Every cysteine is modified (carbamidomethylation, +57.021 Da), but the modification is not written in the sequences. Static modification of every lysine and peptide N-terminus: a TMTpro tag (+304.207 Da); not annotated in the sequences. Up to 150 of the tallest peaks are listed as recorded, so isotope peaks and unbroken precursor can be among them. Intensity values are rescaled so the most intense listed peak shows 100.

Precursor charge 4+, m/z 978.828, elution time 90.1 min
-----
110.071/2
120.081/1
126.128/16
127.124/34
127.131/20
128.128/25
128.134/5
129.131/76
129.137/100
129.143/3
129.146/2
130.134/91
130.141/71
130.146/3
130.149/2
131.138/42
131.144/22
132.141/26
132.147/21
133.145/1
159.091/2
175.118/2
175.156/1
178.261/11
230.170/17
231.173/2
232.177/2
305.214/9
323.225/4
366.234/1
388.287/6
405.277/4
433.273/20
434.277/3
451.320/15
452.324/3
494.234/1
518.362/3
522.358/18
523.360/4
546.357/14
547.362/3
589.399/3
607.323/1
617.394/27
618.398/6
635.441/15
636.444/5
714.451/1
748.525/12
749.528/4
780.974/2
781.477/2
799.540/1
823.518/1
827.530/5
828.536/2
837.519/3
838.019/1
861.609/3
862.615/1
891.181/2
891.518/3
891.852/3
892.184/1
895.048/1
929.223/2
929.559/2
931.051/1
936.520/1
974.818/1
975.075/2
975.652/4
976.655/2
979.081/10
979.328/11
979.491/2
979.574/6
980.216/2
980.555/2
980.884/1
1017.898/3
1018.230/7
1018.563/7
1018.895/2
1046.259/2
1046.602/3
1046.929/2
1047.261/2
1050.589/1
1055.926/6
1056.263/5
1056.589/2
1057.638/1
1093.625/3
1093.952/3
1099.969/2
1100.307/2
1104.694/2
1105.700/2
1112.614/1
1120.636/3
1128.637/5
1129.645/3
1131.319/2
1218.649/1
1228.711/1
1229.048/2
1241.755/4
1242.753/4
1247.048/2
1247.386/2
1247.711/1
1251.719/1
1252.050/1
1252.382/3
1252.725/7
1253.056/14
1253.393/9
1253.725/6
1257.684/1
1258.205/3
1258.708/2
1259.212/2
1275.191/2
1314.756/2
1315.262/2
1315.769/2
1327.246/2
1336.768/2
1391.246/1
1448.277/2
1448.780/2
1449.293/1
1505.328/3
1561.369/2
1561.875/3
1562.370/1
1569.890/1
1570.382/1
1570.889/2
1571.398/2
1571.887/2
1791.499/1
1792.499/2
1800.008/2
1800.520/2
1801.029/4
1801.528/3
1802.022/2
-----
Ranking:
1) QLAPIWDKLGETYKDHENIIIAK: near certain, 99%
Theoretical neutral mass: 3911.2667 Da
Bond coverage: 17 of 22
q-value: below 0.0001
From protein: Protein disulfide-isomerase (P4hb, P09103)
Residues: 404-426
Protein's organism: Mus musculus
What each peak is:
y1	451.320
y2	522.358
y3	635.441
y4	748.525
y5	861.609
y6	975.652
y7	1104.694
y8	1241.755
y10++	895.048
b1	433.273
b2	546.357
b3	617.394
b4	714.451
b5	827.530
b7	1128.637
b8++	780.974
b9++	837.519
b15+++	891.181
b18+++	1017.898
a1	405.277
a2	518.362
a3	589.399
a5	799.540
int HENI	494.234
int PIWDKL	1057.638
H immonium	110.071
W immonium	159.091
intact tag	305.214
reporter ion	126.128
reporter ion	127.124
reporter ion	127.131
reporter ion	128.128
reporter ion	128.134
reporter ion	129.131
reporter ion	129.137
reporter ion	129.143
reporter ion	129.146
reporter ion	130.134
reporter ion	130.141
reporter ion	130.146
reporter ion	131.138
reporter ion	131.144
reporter ion	132.141
reporter ion	132.147
reporter ion	133.145
b1 isotope	434.277
y1 isotope	452.324
y2 isotope	523.360
b2 isotope	547.362
b3 isotope	618.398
y3 isotope	636.444
y4 isotope	749.528
b8++ isotope	781.477
b5 isotope	828.536
b9++ isotope	838.019
y5 isotope	862.615
b15+++ isotope	891.518
b15+++ 2nd isotope	891.852
b15+++ 3rd isotope	892.184
y6 isotope	976.655
b18+++ isotope	1018.230
b18+++ 2nd isotope	1018.563
b18+++ 3rd isotope	1018.895
y7 isotope	1105.700
b7 isotope	1129.645
y8 isotope	1242.753

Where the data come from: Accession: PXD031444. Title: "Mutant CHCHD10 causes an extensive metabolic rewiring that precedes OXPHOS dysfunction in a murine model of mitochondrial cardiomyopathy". Taxonomy: Mus musculus. Experimental condition: material: heart. The proteins were cleaved with trypsin. Instrument and fragmentation method: Orbitrap Fusion Lumos, HCD.